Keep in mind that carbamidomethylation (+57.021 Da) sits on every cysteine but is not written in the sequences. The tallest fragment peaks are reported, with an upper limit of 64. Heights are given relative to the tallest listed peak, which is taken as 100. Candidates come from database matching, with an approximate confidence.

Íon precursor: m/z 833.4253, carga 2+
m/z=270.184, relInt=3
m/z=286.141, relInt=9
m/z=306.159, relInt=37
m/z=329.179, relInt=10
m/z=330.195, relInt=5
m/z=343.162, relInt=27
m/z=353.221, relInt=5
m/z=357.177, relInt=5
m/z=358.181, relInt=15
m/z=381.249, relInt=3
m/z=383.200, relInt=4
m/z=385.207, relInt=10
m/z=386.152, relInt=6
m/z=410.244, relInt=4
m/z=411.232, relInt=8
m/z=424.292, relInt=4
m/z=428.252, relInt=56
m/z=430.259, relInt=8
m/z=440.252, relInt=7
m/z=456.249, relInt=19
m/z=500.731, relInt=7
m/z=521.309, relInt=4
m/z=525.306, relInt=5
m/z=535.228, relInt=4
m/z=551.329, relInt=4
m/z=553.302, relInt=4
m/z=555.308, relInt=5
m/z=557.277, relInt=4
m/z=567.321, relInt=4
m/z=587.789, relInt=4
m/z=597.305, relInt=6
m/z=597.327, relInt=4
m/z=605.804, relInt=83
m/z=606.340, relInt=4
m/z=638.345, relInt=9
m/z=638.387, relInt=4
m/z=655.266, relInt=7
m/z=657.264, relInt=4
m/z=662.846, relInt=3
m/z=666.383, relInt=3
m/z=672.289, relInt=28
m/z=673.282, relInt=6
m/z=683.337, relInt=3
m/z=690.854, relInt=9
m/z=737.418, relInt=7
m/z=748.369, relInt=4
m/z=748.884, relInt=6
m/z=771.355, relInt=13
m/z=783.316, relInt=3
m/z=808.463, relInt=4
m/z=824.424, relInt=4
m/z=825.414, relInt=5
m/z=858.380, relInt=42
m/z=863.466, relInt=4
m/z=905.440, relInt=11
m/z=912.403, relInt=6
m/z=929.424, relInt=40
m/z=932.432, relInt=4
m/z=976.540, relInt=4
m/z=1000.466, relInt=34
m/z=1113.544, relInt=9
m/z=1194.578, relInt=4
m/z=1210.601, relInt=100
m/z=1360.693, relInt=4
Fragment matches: y2 +MR 306.16, y4 +ND 535.23, y5 +H 672.29, y6 +V 771.36, y7 +S 858.38, y8 +A 929.42, y9 +A 1000.47, y9^2 500.73, y10 +L 1113.54, y10^2 557.28, y11 +P 1210.60, y11^2 605.80, y13^2 +GL 690.85, y14^2 +D 748.37, b3 +VAD 286.14, b4 +G 343.16, b5 +L 456.25, b6 +P 553.30, b7 +L 666.38, b8 +A 737.42, b9 +A 808.46, b14 1360.69, y5-NH3 655.27, y8-NH3 912.40, b11-H2O 976.54, a5 428.25, a6 525.31, a7 638.39, prec-H2O^2 824.42, internal PLAA 353.22, internal ADGL 357.18, internal GLPL 381.25, internal PLAAS 440.25
Proposed peptide: VADGLPLAASVHNDMR
Match probability: 99%
Mods: none | Bonds covered: 12 of 15 | Order not shown by the fragments: V1-A2, N13-D14, M15-R16

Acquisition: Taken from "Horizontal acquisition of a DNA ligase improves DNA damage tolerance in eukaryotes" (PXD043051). The sample was taken from Adineta vaga. Sample details: material: whole animal soluble protein extract. Digest: trypsin. Measured on timsTOF Pro.